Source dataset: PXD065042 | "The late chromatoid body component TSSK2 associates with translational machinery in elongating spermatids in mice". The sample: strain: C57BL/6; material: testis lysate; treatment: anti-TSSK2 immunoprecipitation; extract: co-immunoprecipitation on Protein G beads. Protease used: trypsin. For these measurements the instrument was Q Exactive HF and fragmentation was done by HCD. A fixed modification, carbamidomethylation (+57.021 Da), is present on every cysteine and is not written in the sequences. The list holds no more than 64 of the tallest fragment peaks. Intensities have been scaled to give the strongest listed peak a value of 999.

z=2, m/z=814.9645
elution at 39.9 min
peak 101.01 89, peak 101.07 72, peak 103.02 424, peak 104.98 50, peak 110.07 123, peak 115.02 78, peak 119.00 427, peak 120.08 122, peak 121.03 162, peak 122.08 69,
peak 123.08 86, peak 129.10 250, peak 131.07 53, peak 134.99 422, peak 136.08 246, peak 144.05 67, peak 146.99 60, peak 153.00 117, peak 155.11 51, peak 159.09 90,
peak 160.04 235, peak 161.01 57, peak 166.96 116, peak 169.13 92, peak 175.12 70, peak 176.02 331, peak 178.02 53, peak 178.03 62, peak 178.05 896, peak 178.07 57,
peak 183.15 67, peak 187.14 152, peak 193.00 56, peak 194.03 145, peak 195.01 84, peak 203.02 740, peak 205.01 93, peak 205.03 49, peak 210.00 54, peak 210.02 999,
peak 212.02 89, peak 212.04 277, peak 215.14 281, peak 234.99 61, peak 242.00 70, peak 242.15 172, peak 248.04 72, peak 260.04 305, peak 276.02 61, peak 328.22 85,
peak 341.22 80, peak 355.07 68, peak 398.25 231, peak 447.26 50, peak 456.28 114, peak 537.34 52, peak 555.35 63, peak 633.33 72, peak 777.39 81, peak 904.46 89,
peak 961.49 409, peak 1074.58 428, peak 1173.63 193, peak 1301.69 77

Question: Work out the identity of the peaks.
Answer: {"101.07": "Q immonium", "175.12": "y1", "187.14": "a2", "215.14": "b2", "328.22": "b3", "456.28": "b4", "537.34": "b5-18", "555.35": "b5", "904.46": "y8", "961.49": "y9", "1074.58": "y10", "1173.63": "y11", "1301.69": "y12"}

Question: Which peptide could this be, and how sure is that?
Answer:
  TLLQVLGGTLLESER (secure, 99%)

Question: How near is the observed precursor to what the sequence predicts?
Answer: With a calculated m/z of 814.9645, the error comes to 0.0 ppm.

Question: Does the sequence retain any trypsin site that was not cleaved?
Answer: No missed sites.

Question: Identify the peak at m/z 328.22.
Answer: Peak at m/z 328.22, assigned b3: the first 3 residues (TLL), charge 1+.